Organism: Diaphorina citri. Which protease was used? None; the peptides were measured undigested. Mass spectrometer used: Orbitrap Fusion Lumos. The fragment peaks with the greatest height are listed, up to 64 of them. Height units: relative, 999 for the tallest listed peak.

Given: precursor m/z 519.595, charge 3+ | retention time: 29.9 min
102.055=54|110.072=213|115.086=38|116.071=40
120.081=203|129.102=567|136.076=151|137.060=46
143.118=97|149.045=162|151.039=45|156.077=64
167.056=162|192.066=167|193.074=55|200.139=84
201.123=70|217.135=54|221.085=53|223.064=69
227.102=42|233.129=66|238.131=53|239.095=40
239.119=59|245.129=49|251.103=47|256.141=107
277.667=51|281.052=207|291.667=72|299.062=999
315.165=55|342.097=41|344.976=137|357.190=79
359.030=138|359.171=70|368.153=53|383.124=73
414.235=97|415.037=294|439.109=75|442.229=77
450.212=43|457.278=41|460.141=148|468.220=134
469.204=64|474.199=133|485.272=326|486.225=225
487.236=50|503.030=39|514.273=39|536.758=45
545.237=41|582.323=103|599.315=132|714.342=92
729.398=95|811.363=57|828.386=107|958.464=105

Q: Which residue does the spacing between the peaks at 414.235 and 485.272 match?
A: With a residue mass of 71.037, alanine (A) matches the gap of 71.037.

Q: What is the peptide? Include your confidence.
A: AKDVAPFNDIETHT-[Amidated]
Confidence: secure

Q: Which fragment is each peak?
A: {"imm(E)": 102.055, "imm(H)": 110.072, "imm(F)": 120.081, "b2": 200.139, "y2-18": 238.131, "y2": 256.141, "b6^2": 291.667, "b3": 315.165, "y3": 357.190, "PFN internal": 359.171, "b4": 414.235, "a5": 457.278, "y4-18": 468.220, "PFND internal": 474.199, "b5": 485.272, "y9^2": 536.758, "b6": 582.323, "y5": 599.315, "y6": 714.342, "b7": 729.398, "y7-17": 811.363, "y7": 828.386, "b9": 958.464}

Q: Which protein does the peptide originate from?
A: NADH dehydrogenase [ubiquinone] iron-sulfur protein 6, mitochondrial-like (LOC103513427, A0A1S3D866), residues 24 to 37 (other genes whose proteins hold it: 1).

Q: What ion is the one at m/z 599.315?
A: m/z 599.315 is identified as y5, representing the last 5 residues (IETHT), charge 1+.

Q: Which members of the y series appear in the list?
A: y2, y3, y5, y6, y7 and y9.

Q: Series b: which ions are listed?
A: b2, b3, b4, b5, b6, b7 and b9.